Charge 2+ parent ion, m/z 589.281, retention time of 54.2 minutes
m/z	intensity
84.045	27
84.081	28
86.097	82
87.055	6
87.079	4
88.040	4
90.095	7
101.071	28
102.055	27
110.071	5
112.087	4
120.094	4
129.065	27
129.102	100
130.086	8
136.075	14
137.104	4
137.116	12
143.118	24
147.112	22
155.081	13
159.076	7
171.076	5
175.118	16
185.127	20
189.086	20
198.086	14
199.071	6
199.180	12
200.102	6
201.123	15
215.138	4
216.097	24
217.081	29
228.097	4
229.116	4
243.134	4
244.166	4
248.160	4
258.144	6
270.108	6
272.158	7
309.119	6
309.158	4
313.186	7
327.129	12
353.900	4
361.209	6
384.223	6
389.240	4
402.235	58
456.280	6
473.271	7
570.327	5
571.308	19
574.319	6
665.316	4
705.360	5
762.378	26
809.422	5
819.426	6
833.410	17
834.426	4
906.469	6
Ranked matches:
  GASQ[Deamidated]AGMTAPGTK 0.99
Molecular formula: C47H80N14O19S | Matched intensity: 44% | Species: Homo sapiens | Order not fixed by the main ion series: G1-A2, P10-G11
Peak assignments: 147.112: y1 | 248.160: y2 | 402.235: y4 | 473.271: y5 | 574.319: y6 | 705.360: y7 | 762.378: y8 | 833.410: y9 | 129.065: b2 | 216.097: b3 | 129.102: y1-H2O | 130.086: y1-NH3 | 384.223: y4-H2O | 198.086: b3-H2O | 327.129: b4-H2O | 101.071: a2 | 84.081: immonium K-NH3

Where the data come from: This sample is of Homo sapiens origin. Recorded for this sample: material: ectopic endometriotic stromal cells; method: SILAC spike-in standard, Q Exactive LC-MS/MS. Peptides were produced with trypsin as the protease. Fragmentation technique: HCD.